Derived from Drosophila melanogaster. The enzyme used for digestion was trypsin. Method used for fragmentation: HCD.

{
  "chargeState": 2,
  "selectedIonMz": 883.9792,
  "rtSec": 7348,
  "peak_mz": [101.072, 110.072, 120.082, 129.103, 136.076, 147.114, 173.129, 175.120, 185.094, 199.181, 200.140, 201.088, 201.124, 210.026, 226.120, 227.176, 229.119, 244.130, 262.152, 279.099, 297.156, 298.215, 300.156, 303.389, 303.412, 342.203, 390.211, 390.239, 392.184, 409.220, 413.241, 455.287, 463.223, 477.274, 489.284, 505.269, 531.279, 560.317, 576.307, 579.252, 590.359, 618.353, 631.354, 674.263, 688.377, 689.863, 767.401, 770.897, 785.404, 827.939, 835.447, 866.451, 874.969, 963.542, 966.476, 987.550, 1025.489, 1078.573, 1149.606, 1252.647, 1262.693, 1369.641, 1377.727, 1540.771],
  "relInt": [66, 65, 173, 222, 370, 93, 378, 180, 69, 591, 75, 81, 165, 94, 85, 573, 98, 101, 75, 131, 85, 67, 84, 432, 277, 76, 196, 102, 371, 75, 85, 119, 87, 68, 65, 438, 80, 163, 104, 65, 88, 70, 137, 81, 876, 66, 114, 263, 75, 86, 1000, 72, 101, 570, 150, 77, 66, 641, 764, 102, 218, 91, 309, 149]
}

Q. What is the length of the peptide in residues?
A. The peptide has 17 residues.

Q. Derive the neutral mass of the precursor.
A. The expression (m/z − 1.00728) × 2 evaluates to 1765.944 Da.

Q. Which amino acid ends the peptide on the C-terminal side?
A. Residue: arginine (R).

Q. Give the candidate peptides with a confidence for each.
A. LLYDLADKFGAAVGASR
How sure: 0.99

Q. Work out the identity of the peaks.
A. imm F 120.082, imm Y 136.076, y1 175.120, a2 199.181, internal-DL-CO 201.124, b2 227.176, internal-DL 229.119, internal-DK 244.130, y2 262.152, internal-YD 279.099, internal-DLA 300.156, y4 390.211, b3 390.239, internal-LYD 392.184, y9-H2O^2 409.220, internal-YDLA 463.223, a4 477.274, y5 489.284, b4 505.269, y6 560.317, a5 590.359, b5 618.353, y7 631.354, y8 688.377, y15^2 770.897, y9 835.447, p-H2O^2 874.969, y10 963.542, y11 1078.573, y12 1149.606, y13 1262.693, y15 1540.771

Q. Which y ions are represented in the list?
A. y1, y2, y4, y5, y6, y7, y8, y9, y10, y11, y12, y13 and y15.

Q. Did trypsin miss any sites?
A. Yes, 1; the enzyme did not cut after K8.